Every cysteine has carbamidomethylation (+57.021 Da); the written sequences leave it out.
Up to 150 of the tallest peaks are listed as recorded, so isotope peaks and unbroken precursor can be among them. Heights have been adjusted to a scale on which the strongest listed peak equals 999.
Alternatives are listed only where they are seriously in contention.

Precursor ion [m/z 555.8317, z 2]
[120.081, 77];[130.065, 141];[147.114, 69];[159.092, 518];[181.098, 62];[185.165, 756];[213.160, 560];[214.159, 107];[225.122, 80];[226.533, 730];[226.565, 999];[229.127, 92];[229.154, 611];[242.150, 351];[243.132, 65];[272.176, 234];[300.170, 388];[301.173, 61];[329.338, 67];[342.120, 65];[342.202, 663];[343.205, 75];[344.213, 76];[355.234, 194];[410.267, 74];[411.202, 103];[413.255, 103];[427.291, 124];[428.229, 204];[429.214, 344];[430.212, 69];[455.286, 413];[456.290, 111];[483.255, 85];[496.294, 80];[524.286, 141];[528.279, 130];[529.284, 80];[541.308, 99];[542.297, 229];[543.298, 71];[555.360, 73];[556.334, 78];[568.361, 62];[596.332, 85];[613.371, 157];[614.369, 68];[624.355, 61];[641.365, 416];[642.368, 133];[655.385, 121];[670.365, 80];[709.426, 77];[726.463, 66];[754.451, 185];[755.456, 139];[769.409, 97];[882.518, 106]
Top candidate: LVELWLQLP
Match confidence: 0.99
Chemical formula: C55H87N11O13; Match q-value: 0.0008; Measured neutral mass: 1109.649 Da; Stretches of unproven order: L1-V2, L8-P9
Peak identities: 159.092 = imm W | 185.165 = a(2) | 213.160 = b(2) | 225.122 = int(EL-H2O) | 229.154 = y(2) | 242.150 = int(LQ) | 243.132 = int(EL) | 272.176 = int(LW-CO) | 300.170 = int(LW) | 301.173 = int(LW) iso1 | 342.202 = b(3) | 343.205 = b(3) iso1 | 355.234 = int(LQL) | 411.202 = int(ELW-H2O) | 413.255 = int(LWL) | 427.291 = a(4) | 428.229 = int(WLQ) | 429.214 = int(ELW) | 455.286 = b(4) | 456.290 = b(4) iso1 | 528.279 = int(VELW) | 529.284 = int(VELW) iso1 | 542.297 = int(ELWL) | 543.298 = int(ELWL) iso1 | 613.371 = a(5) | 641.365 = b(5) | 642.368 = b(5) iso1 | 754.451 = b(6) | 755.456 = b(6) iso1

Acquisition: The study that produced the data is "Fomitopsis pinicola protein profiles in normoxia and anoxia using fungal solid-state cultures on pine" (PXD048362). The sample was prepared from Fomitopsis pinicola. The enzyme used for digestion was trypsin. Recorded on Orbitrap Exploris 480.